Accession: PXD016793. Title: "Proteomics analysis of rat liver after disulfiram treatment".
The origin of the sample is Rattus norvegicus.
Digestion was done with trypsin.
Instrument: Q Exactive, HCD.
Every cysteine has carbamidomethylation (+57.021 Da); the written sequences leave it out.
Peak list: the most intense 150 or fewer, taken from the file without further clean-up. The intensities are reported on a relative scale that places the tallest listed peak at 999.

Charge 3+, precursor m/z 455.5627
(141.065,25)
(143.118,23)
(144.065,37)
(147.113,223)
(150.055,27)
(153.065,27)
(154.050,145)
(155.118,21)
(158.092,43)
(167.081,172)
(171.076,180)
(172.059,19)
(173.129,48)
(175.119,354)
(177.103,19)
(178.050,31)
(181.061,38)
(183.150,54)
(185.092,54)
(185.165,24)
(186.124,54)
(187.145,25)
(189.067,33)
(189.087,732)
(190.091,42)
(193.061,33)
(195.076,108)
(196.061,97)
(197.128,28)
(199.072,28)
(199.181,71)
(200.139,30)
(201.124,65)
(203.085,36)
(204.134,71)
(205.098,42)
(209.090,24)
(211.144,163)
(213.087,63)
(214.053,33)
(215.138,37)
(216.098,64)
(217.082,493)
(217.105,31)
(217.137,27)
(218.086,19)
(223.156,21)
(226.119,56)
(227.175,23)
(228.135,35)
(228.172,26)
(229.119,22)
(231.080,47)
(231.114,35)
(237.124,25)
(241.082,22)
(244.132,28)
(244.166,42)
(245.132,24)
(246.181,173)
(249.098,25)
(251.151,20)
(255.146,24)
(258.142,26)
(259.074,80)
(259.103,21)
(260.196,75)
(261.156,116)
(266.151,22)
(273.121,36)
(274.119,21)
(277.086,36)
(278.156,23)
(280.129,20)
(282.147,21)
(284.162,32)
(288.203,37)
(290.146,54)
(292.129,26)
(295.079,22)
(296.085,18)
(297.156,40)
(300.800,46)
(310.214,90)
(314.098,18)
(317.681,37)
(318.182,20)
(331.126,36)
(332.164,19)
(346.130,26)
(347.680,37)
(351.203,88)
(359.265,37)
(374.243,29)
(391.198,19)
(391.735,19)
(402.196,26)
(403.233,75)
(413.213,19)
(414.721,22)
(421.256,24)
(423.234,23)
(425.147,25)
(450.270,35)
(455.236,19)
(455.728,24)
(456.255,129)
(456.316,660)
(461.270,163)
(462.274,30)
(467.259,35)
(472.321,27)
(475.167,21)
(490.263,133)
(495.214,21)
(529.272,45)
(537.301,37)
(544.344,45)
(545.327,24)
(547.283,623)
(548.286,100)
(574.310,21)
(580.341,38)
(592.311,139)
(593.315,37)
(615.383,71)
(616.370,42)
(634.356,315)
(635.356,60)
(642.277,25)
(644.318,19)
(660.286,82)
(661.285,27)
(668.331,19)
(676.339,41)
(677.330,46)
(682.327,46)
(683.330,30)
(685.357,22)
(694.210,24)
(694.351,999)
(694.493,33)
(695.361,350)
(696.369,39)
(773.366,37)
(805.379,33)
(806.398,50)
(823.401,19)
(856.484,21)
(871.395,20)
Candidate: GKSEEEIMSINK, probable, 90%
Modified residues: none; Monoisotopic mass: 1363.6653 Da; Share of listed intensity explained: 10%; Cleavages seen: 8 of 11; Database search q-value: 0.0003; Order not fixed by the main ion series: G1-K2, S3-E4
Annotation: 147.113: y1; 261.156: y2; 374.243: y3; 461.270: y4; 592.311: y5; 186.124: b2; 402.196: b4; 660.286: b6; 773.366: b7; 244.132: y2-NH3; 574.310: y5-H2O; 255.146: b3-H2O; 642.277: b6-H2O; 462.274: y4+i; 593.315: y5+i; 661.285: b6+i